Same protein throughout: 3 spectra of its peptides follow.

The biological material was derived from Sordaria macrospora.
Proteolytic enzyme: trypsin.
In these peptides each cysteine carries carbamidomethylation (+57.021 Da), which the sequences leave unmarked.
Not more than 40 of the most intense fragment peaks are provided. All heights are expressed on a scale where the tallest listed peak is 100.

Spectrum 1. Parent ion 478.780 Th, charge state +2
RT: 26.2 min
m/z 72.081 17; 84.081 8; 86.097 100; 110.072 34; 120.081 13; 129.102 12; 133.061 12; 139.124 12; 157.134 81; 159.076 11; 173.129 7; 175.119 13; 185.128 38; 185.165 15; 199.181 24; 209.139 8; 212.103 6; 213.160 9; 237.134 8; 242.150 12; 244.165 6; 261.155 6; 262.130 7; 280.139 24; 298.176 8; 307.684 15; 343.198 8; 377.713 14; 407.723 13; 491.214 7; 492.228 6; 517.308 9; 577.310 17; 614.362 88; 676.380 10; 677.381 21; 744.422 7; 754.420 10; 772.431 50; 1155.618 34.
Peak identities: 175.12 is y1; 517.31 is y5; 614.36 is y6; 307.68 is y6^2; 772.43 is y8; 185.13 is b2; 242.15 is b3; 343.20 is b4; 754.42 is y8-H2O; 377.71 is y8-H2O^2; 157.13 is a2; 159.08 is int GT; 86.10 is Imm-L/I
Putative IDs:
- ALGTPTGLAR (prob. 99%)

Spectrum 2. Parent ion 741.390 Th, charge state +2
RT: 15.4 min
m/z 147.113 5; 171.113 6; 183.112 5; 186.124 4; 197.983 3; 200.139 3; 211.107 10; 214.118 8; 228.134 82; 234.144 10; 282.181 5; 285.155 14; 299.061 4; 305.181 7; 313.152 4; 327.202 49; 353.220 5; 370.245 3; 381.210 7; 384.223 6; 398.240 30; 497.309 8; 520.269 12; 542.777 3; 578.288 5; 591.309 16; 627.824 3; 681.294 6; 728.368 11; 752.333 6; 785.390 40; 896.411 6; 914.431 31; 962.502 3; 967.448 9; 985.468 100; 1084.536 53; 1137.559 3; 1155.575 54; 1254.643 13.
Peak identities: 147.11 is y1; 234.14 is y2; 305.18 is y3; 520.27 is y5; 591.31 is y6; 728.37 is y7; 785.39 is y8; 914.43 is y9; 985.47 is y10; 1084.54 is y11; 542.78 is y11^2; 1155.58 is y12; 578.29 is y12^2; 1254.64 is y13; 627.82 is y13^2; 228.13 is b2; 327.20 is b3; 398.24 is b4; 497.31 is b5; 962.50 is b10; 967.45 is y10-H2O; 1137.56 is y12-H2O; 211.11 is b2-NH3; 381.21 is b4-NH3; 200.14 is a2; 370.25 is a4; 171.11 is int VA; 186.12 is int NV-CO; 214.12 is int NV; 285.16 is int NVA; 384.22 is int NVAV
Putative IDs:
- LNVAVAEGHASQASK (prob. 99%)

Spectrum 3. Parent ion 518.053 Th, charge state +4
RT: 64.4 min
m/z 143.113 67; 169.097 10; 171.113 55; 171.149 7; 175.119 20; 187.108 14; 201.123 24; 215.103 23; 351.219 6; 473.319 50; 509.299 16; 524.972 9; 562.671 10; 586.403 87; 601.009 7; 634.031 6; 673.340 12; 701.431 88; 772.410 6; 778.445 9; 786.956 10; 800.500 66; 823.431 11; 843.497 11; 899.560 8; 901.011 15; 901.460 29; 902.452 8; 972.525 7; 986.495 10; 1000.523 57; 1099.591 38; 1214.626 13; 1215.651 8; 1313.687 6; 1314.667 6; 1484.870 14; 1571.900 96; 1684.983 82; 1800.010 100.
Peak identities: 175.12 is y1; 473.32 is y4; 586.40 is y5; 701.43 is y6; 351.22 is y6^2; 800.50 is y7; 899.56 is y8; 1484.87 is y13; 1571.90 is y14; 1684.98 is y15; 1800.01 is y16; 171.11 is b2; 1099.59 is b10; 187.11 is int VD-CO; 201.12 is int LS; 215.10 is int VD
Putative IDs:
- AVVDLSNRPFAVVDLGLKR (prob. 99%)

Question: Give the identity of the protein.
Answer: Imidazoleglycerol-phosphate dehydratase (SMACR_03994, A0A8S8ZKN6).

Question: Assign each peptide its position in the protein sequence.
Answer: LNVAVAEGHASQASK (41-55), ALGTPTGLAR (113-122), AVVDLSNRPFAVVDLGLKR (137-155).

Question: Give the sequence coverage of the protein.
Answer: The peptides include 44 of the 229 residues of the protein (19%).